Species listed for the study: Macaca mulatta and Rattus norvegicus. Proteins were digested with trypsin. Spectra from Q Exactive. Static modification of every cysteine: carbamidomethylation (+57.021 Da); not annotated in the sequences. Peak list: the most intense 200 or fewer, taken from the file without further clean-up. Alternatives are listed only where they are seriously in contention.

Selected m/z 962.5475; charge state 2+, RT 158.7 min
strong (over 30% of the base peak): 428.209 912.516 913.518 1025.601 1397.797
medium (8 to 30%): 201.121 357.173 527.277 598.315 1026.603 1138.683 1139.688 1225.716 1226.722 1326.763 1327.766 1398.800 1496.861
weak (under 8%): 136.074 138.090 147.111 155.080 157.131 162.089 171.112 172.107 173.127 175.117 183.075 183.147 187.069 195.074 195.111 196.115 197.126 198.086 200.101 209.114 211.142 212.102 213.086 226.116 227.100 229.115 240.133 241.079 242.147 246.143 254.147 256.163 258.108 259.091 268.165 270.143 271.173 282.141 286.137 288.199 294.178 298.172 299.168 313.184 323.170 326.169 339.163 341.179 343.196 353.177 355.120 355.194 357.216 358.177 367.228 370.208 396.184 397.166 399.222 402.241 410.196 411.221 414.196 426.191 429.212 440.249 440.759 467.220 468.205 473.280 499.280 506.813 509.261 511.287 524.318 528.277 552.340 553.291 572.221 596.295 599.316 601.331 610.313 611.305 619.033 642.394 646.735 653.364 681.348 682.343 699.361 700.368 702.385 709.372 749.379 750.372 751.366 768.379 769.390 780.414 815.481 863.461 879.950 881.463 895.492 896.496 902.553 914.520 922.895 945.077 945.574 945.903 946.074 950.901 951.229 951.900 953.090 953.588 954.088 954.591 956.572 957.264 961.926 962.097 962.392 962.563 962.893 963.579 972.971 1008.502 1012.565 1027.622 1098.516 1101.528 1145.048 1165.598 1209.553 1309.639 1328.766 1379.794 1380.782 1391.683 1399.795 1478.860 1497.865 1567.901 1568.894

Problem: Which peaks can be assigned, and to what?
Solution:
  912.52 y8
  428.21 b4
  1025.60 y9
  1397.80 y13
  913.52 y8 13C
  1398.80 y13 13C
  1326.76 y12
  357.17 b3
  1225.72 y11
  1327.77 y12 13C
  1138.68 y10
  1026.60 y9 13C
  527.28 b5
  598.32 b6
  1226.72 y11 13C
  1139.69 y10 13C
  201.12 a2
  1496.86 y14
  699.36 b7
  229.12 b2
  299.17 int QAV
  881.46 b9-H2O
  1497.87 y14 13C
  200.10 int QA
  1567.90 y15
  429.21 b4 13C
  175.12 y1
  768.38 b8-H2O
  1379.79 y13-H2O
  702.39 y6
  242.15 int IQ
  914.52 y8 13C2
  895.49 y8-NH3
  358.18 b3 13C
  601.33 y5
  1568.89 y15 13C
  473.28 y4
  528.28 b5 13C
  599.32 b6 13C
  339.16 b3-H2O
  1399.80 y13 13C2
  896.50 y8-NH3 13C
  313.18 int IQA
  681.35 b7-H2O
  171.11 int AV
  402.24 y3
  769.39 b8-H2O 13C
  440.25 int PLTQ
  700.37 b7 13C
  1328.77 y12 13C2
  288.20 y2
  1478.86 y14-H2O
  1012.57 b10
  499.28 a5
  211.14 int LP
  410.20 b4-H2O
  343.20 int LTQ
  172.11 int QA-CO
  370.21 int QAVA
  509.26 b5-H2O
  271.17 y2-NH3
  183.15 int LP-CO

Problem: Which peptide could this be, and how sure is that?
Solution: DIQAVATSLLPLTQANLR
Match probability: 0.99

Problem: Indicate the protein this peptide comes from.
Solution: Shiftless antiviral inhibitor of ribosomal frameshifting protein homolog (Shfl, Q5RJN4, Rattus norvegicus), residues 76 to 93 (not unique: other genes encoding it, 1).

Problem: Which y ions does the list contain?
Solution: y1, y2, y3, y4, y5, y6, y8, y9, y10, y11, y12, y13, y14 and y15.

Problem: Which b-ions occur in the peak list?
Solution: b2, b3, b4, b5, b6, b7 and b10.